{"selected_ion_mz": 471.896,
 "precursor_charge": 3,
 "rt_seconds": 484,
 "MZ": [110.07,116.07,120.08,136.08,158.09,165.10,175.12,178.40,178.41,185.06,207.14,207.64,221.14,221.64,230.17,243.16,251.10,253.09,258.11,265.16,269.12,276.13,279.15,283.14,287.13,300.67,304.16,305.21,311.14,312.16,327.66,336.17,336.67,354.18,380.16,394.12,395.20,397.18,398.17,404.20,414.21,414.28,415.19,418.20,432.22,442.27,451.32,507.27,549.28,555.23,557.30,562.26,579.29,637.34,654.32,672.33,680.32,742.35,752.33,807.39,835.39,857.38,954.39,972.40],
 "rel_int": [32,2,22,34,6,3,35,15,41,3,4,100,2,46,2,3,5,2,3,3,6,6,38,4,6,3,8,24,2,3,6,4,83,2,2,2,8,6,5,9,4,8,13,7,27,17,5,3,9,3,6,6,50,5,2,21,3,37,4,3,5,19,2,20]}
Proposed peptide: [TMTpro]-HDDYFQER (prob. 0.99)
PTMs: a TMTpro tag on the N-terminus
Molecular formula: C56[13C]7H89N15[15N]2O20
Calculated monoisotopic mass: 1412.6645 Da
Explained intensity: 69%
Bonds covered: 7 of 7
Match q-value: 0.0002
Marked peaks:
ion	m/z
y1	175.12
y2	304.16
y3	432.22
y4	579.29
y5	742.35
y6	857.38
y7	972.40
b1	442.27
b1++	221.64
b2	557.30
b2++	279.15
b3	672.33
b3++	336.67
b4	835.39
b4++	418.20
y1-NH3	158.09
y2-NH3	287.13
y3-H2O	414.21
y3-NH3	415.19
y4-NH3	562.26
y7-H2O	954.39
b3-H2O	654.32
b3-H2O++	327.66
a1	414.28
a4	807.39
internal-QE	258.11
internal-FQ	276.13
internal-YF-CO	283.14
internal-YF	311.14
internal-DDY	394.12
imm(H)	110.07
imm(F)	120.08
imm(Y)	136.08
tag ion	305.21

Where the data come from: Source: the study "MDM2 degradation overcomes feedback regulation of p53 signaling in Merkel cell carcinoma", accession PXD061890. The biological source of the sample is Homo sapiens. enzyme=trypsin. Tandem mass spectra were obtained on Orbitrap Fusion Lumos by means of HCD fragmentation.